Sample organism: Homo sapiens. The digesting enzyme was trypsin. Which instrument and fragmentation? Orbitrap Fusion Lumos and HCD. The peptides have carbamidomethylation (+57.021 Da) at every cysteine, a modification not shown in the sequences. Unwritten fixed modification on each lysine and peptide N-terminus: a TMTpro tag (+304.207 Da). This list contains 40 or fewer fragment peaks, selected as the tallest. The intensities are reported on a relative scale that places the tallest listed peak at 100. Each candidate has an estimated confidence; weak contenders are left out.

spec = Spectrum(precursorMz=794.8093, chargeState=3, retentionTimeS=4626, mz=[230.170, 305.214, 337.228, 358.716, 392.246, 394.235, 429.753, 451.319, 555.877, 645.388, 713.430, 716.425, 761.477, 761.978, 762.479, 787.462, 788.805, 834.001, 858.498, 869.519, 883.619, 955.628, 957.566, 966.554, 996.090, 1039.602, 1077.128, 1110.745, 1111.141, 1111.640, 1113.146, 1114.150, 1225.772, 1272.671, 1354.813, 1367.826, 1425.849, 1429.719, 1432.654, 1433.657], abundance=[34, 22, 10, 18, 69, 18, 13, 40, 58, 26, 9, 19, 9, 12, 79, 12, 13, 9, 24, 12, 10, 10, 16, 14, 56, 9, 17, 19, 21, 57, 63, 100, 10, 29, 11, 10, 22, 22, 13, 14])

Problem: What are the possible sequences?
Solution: SPGVAAAVAEDGGLKK [99%]

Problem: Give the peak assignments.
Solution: 305.214 (cleaved tag); 392.246 (b1); 451.319 (y1); 555.877 (y5^2); 645.388 (b4); 713.430 (y8^2); 716.425 (b5); 787.462 (b6); 788.805 (precursor-18^3); 834.001 (y11^2); 858.498 (b7); 869.519 (y12^2); 883.619 (y2); 957.566 (b8); 966.554 (b15^2); 996.090 (y15^2); 1110.745 (y5); 1225.772 (y6); 1272.671 (b11); 1354.813 (y7); 1425.849 (y8)

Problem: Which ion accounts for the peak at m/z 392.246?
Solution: m/z 392.246 is assigned as b1, that is, the first residue (S), charge 1+.

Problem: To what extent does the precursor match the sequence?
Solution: -1.6 ppm, based on a calculated m/z of 794.8106.

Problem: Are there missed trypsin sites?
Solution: Yes, 1: after K15.